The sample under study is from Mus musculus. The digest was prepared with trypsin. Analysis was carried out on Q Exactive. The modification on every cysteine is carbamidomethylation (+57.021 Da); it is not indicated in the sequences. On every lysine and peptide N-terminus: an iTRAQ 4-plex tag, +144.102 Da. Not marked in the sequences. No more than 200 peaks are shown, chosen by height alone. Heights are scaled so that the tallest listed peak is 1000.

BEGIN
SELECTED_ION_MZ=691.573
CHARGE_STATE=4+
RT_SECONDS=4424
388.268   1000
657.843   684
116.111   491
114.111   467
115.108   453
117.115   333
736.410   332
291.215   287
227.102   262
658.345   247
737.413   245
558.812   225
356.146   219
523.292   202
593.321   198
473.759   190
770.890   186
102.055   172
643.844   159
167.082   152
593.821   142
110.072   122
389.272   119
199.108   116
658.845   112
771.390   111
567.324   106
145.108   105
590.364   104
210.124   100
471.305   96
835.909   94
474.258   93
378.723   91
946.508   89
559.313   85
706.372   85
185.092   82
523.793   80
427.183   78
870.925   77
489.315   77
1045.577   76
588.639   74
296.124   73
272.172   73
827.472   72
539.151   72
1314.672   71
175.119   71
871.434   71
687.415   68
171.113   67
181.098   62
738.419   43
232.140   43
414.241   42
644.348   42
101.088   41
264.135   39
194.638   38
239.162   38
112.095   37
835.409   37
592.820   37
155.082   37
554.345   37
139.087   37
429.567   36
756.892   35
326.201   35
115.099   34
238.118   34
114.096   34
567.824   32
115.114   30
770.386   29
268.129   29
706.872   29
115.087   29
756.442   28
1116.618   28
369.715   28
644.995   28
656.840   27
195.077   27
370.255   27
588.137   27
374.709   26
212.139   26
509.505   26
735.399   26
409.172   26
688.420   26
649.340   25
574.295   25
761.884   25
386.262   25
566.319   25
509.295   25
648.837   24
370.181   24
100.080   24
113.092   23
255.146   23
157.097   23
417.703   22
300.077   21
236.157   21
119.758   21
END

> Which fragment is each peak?
291.215: y1 +K
388.268: y2 +P
194.638: y2++
489.315: y3 +T
590.364: y4 +T
687.415: y5 +P
232.140: b1 +S
946.508: b6
473.759: b6++
1045.577: b7 +V
523.292: b7++
1116.618: b8 +A
558.812: b8++
370.255: y2-H2O
471.305: y3-H2O
236.157: y3-H2O++
756.442: y6-H3PO4
378.723: y6-H3PO4++
827.472: y7-H3PO4
414.241: y7-H3PO4++
593.321: b9-H3PO4++
1314.672: b10-H3PO4
657.843: b10-H3PO4++
706.372: b11-H3PO4++
770.890: b12-H3PO4++
835.409: b13-H3PO4++
870.925: b14-H3PO4++
157.097: int. SP-CO
167.082: int. SP-H2O
171.113: int. VA
181.098: int. PT-H2O
185.092: int. SP
199.108: int. PT
227.102: int. EP
356.146: int. EPE
427.183: int. PEEA
102.055: imm(E)
145.108: tag ion
114.111: reporter
115.108: reporter
115.114: reporter
116.111: reporter
117.115: reporter
389.272: y2 isotope
474.258: b6++ isotope
523.793: b7++ isotope
559.313: b8++ isotope
593.821: b9-H3PO4++ isotope
658.345: b10-H3PO4++ isotope
658.845: b10-H3PO4++ 2nd isotope
688.420: y5 isotope
706.872: b11-H3PO4++ isotope
771.390: b12-H3PO4++ isotope
871.434: b14-H3PO4++ isotope

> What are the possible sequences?
#1 SSPKEEVAS(ph)EPEEAAS(ph)PTTPK, 0.99

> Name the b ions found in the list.
b1, b6, b7 and b8.

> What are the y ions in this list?
y1, y2, y3, y4 and y5.

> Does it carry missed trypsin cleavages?
The count is 1, after K4.

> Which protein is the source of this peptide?
Nucleolar protein 56 (Nop56, Q9D6Z1), residues 528 to 548.